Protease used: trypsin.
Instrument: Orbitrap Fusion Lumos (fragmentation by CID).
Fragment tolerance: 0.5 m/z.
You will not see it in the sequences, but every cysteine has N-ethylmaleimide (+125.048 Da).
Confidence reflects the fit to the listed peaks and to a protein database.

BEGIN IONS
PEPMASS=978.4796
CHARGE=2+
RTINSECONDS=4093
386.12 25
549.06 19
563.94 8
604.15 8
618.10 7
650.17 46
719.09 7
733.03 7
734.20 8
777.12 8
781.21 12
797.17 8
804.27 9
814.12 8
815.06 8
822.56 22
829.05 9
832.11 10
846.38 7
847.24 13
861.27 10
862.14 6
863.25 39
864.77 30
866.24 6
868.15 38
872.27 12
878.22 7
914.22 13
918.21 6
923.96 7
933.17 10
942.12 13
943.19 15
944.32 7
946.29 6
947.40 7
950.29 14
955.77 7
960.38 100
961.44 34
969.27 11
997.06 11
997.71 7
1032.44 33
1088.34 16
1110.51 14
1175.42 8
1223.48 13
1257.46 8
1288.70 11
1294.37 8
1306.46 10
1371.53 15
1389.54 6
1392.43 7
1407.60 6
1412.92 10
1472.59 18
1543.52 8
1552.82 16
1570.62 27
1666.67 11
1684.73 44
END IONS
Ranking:
#1 IVVTATNM[+15.9949]LESMTYNPR [0.99]
Mods: oxidation on M8
Formula: C83H138N22O28S2
Calculated monoisotopic mass: 1954.9492 Da
Precursor error: -2.3 ppm
Bond coverage: 12 of 16
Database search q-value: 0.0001
Peak assignments:
y3 386.12
y4 549.06
y5 650.17
y6 781.21
b8 846.38
y15-H2O^2 863.25
y7 868.15
y15^2 872.27
p-H2O^2 969.27
b10 1088.34
y9 1110.51
b11 1175.42
y10 1257.46
b12 1306.46
y11 1371.53
b13-H2O 1389.54
b13 1407.60
y12 1472.59
y13 1543.52
b14 1570.62
b15-H2O 1666.67
b15 1684.73